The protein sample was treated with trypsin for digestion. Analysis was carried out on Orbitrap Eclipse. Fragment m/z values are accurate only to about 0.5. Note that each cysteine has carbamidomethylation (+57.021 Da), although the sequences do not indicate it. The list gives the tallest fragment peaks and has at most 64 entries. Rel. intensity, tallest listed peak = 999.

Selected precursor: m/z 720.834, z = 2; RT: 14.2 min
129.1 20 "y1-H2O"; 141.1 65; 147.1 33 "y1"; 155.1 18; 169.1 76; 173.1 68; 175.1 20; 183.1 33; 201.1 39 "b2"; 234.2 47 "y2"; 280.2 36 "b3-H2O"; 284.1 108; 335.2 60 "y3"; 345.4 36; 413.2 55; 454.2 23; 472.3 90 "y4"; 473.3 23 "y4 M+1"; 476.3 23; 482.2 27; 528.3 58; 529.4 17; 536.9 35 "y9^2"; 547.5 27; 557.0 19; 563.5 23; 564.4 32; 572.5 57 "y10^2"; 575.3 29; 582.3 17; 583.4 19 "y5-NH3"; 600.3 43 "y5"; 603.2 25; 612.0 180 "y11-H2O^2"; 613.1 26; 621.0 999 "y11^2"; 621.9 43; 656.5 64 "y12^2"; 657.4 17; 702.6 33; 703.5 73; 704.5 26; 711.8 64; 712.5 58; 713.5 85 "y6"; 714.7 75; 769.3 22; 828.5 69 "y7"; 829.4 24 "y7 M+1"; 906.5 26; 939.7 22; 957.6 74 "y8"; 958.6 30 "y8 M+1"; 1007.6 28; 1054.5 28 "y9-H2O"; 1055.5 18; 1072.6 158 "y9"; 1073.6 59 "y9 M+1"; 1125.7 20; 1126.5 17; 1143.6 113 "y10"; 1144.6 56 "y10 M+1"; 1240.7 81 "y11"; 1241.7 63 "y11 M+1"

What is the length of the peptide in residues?
Residues: 13.

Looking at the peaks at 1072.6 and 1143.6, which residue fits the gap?
It works out to 71.0, which fits alanine (A) (residue mass 71.0).

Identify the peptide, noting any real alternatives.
{"EAPADEDLQHTSK": 0.99}